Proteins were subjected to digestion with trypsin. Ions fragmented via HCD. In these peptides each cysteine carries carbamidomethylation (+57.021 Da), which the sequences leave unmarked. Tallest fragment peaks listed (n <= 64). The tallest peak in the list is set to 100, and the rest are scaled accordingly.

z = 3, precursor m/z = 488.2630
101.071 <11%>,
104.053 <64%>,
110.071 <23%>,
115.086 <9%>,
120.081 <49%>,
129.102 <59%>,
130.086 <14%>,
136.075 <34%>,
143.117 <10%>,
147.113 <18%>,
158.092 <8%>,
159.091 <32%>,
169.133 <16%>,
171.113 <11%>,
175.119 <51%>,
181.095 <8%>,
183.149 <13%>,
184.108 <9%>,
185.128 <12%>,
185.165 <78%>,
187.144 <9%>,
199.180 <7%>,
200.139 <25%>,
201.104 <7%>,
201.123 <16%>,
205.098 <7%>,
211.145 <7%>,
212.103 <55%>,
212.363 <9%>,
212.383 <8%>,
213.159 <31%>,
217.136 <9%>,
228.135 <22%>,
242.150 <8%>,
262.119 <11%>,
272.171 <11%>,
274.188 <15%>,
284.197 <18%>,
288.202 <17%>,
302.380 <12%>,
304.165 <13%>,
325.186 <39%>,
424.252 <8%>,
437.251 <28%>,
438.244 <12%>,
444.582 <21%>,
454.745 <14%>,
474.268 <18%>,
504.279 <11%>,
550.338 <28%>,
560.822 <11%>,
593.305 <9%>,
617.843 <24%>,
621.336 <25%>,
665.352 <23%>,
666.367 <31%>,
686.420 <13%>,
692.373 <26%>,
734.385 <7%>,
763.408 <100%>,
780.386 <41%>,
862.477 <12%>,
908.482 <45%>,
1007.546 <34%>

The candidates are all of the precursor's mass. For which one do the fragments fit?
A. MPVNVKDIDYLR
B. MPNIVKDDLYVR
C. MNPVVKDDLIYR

B: MPNIVKDDLYVR.

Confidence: near certain, 99%
Assignments: y_1 +R (175.119); y_2 +V (274.188); y_3 +Y (437.251); y_4 +L (550.338); y_6 +DD (780.386); y_7 +K (908.482); y_7++ (454.745); y_8 +V (1007.546); y_8++ (504.279); y_9++ +I (560.822); y_10++ +N (617.843); y_11++ +P (666.367); y_11+++ (444.582); y_1-NH3 (158.092); a_2 (201.104); int(PNI) (325.186); int(PNIV) (424.252); Imm-M (104.053); Imm-Y (136.075)
Probably co-isolated: LVAAFGELR, charge 2, m/z 488.28; its peaks: b_2 (213.159); b_3 (284.197); y_2 (288.202); y_4 (474.268); y_5 (621.336); y_6 (692.373); y_7 (763.408); y_8 (862.477)